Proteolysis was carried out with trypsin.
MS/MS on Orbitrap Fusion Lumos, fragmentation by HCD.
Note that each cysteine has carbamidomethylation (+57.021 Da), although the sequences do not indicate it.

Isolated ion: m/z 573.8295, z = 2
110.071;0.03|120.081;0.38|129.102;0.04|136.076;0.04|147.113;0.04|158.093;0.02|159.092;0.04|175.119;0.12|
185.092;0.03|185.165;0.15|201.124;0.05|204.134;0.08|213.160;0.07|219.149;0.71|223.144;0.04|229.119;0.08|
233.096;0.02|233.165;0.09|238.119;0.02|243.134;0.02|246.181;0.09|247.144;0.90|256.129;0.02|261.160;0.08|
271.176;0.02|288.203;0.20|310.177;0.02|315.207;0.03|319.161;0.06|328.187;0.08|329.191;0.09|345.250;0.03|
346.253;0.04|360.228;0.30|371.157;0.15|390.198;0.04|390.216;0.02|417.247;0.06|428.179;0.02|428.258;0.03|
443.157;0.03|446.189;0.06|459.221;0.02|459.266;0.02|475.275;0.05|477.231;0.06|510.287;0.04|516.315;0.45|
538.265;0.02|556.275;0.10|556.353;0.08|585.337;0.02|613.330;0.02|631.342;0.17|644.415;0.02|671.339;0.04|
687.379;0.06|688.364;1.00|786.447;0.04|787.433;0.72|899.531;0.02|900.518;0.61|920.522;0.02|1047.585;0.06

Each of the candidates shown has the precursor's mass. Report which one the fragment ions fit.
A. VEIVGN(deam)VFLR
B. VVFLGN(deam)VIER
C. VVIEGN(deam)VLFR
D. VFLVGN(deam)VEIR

D (VFLVGN(deam)VEIR). Ion types: b and y; matched: 5 for A, 6 for B, 3 for C and 11 for D.

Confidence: 99%
Ions assigned: 120.081 [Imm-F], 158.093 [y1-NH3], 175.119 [y1], 185.165 [internal-LV-CO], 201.124 [internal-VE-CO], 213.160 [internal-LV], 219.149 [a2], 229.119 [internal-VE], 233.165 [internal-FL-CO], 243.134 [internal-EI], 247.144 [b2], 261.160 [internal-FL], 271.176 [y2-NH3], 288.203 [y2], 360.228 [b3], 417.247 [y3], 516.315 [b5], 613.330 [b6-H2O], 631.342 [b6], 671.339 [y6-NH3], 688.364 [y6], 787.433 [y7], 900.518 [y8], 1047.585 [y9]